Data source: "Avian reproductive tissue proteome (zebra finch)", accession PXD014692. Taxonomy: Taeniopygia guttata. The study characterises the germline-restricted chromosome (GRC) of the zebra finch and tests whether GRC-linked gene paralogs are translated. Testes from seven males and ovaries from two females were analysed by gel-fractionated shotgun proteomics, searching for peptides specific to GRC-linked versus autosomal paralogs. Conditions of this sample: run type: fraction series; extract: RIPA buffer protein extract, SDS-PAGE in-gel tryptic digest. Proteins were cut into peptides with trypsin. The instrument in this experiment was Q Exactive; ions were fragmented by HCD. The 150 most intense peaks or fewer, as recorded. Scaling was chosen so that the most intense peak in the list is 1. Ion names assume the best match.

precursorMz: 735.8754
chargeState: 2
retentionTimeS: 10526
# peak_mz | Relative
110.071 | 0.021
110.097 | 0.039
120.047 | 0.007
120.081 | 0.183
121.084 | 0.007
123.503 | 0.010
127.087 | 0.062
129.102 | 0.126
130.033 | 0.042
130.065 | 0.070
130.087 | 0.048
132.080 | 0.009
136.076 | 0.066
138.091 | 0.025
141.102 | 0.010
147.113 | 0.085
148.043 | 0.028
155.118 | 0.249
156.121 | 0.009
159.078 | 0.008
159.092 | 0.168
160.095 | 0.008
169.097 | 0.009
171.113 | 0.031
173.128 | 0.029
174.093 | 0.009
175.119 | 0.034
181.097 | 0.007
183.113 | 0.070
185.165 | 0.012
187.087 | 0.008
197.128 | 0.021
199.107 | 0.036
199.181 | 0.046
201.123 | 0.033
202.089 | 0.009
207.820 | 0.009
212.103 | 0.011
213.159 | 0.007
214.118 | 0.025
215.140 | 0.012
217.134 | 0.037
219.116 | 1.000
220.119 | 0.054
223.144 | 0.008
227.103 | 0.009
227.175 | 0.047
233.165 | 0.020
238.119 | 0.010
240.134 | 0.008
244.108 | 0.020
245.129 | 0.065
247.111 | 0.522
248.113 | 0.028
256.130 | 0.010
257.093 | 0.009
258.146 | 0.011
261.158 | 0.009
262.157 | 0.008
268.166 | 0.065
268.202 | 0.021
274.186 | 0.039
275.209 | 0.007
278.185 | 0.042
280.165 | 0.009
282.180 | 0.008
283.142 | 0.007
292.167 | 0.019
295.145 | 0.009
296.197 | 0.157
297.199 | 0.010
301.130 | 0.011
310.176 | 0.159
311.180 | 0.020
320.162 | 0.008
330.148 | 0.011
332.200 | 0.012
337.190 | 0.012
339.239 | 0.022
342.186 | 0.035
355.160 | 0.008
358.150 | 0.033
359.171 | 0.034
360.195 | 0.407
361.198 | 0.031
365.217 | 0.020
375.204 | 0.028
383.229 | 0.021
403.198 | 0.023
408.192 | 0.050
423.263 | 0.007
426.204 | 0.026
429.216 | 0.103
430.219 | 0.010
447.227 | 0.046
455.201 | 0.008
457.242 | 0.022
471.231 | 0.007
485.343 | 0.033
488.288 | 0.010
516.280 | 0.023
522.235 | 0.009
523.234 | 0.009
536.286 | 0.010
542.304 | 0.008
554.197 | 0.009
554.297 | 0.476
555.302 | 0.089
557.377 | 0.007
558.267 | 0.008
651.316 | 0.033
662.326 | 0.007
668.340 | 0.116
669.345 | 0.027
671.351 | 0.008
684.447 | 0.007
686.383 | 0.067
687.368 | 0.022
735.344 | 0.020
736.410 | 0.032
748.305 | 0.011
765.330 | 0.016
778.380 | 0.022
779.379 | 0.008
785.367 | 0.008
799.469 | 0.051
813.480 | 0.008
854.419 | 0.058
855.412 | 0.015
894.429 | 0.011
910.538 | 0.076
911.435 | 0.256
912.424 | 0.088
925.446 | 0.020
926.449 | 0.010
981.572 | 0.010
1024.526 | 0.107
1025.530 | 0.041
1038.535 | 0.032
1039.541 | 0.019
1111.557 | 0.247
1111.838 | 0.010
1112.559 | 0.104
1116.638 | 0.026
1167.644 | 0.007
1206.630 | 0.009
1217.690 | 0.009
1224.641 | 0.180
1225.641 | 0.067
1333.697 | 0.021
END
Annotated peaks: 147.113 y1 +K, 310.176 y2 +Y, 457.242 y3 +F, 554.297 y4 +P, 668.340 y5 +N, 854.419 y6 +W, 911.435 y7 +G, 1024.526 y8 +I, 1111.557 y9 +S, 1224.641 y10 +L, 247.111 b2 +M(+15.99)V, 360.195 b3 +L, 447.227 b4 +S, 129.102 y1-H2O, 130.087 y1-NH3, 292.167 y2-H2O, 536.286 y4-H2O, 651.316 y5-NH3, 1206.630 y10-H2O, 183.113 b2-CH4SO, 296.197 b3-CH4SO, 342.186 b3-H2O, 383.229 b4-CH4SO, 429.216 b4-H2O, 542.304 b5-H2O, 120.047 a1, 219.116 a2, 332.200 a3, 171.113 internal-IG, 173.128 internal-LS-CO, 185.165 internal-VL-CO, 201.123 internal-LS, 212.103 internal-NP, 213.159 internal-VL, 217.134 internal-PF-CO, 240.134 internal-SIG-H2O, 244.108 internal-GW, 245.129 internal-PF, 258.146 internal-SIG, 301.130 internal-WN, 358.150 internal-GWN, 359.171 internal-NPF, 408.192 internal-PFY, 455.201 internal-GWNP, 471.231 internal-IGWN, 522.235 internal-NPFY, 120.081 F immonium, 136.076 Y immonium, 159.092 W immonium, 121.084 F immonium M+1, 160.095 W immonium M+1, 220.119 a2 M+1, 248.113 b2 M+1, 297.199 b3-CH4SO M+1, 311.180 y2 M+1, 361.198 b3 M+1, 430.219 b4-H2O M+1, 555.302 y4 M+1, 669.345 y5 M+1, 1025.530 y8 M+1, 1112.559 y9 M+1, 1225.641 y10 M+1
Best candidate: M(+15.99)VLSIGWNPFYK 99%
Mods: oxidation on M1
Chemical formula: C71H103N15O17S
Mass error: -1.0 ppm
Explained intensity: 73%
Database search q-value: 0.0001
Protein match: Riboflavin kinase (RFK, A0A674GWZ3)
Position in protein: 61-72
Neutral mass: 1469.736 Da
Residues whose order the peaks leave open: M1-V2